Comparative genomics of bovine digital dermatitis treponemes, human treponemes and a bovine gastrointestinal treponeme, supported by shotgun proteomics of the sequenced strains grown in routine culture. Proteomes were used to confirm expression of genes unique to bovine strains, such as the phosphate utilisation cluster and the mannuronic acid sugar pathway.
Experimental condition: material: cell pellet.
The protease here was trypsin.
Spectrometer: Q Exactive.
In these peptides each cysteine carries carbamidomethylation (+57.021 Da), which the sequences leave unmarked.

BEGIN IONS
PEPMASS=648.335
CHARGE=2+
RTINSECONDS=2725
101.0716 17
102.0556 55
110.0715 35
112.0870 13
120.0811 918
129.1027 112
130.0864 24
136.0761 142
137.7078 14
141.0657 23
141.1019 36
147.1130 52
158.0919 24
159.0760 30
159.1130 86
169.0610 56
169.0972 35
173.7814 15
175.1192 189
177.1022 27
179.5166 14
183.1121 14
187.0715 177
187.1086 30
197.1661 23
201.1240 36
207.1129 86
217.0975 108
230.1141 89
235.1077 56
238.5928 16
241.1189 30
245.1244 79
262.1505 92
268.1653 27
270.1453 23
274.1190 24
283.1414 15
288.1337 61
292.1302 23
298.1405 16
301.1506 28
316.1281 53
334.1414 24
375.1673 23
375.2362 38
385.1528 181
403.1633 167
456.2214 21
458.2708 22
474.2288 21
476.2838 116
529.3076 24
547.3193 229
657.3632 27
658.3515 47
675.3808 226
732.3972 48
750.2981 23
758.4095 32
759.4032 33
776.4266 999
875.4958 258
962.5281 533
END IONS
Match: EGFSVTQATLSR [99%]
Modified residues: none
Elemental formula: C55H90N16O20
Monoisotopic mass: 1294.6517 Da
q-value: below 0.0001
Measured neutral mass: 1294.655 Da
Order not fixed by the main ion series: E1-G2
Peak labels:
- y1+, 175.1192
- y2+, 262.1505
- y3+, 375.2362
- y4+, 476.2838
- y5+, 547.3193
- y6+, 675.3808
- y7+, 776.4266
- y8+, 875.4958
- y9+, 962.5281
- b2+, 187.0715
- b3+, 334.1414
- y1-NH3+, 158.0919
- y2-NH3+, 245.1244
- y4-H2O+, 458.2708
- y5-H2O+, 529.3076
- y6-H2O+, 657.3632
- y6-NH3+, 658.3515
- y7-H2O+, 758.4095
- y7-NH3+, 759.4032
- b2-H2O+, 169.0610
- b3-H2O+, 316.1281
- b4-H2O+, 403.1633
- a1+, 102.0556
- a2+, 159.0760
- int(SV-CO), 159.1130
- int(SV-H2O), 169.0972
- int(VT-H2O), 183.1121
- int(SV), 187.1086
- int(VT), 201.1240
- int(FS-CO), 207.1129
- int(FS-H2O), 217.0975
- int(TQ), 230.1141
- int(FS), 235.1077
- int(GFS-H2O), 274.1190
- int(TQA-H2O), 283.1414
- int(GFS), 292.1302
- int(TQA), 301.1506
- immonium Q, 101.0716
- immonium R-NH3, 112.0870
- immonium F, 120.0811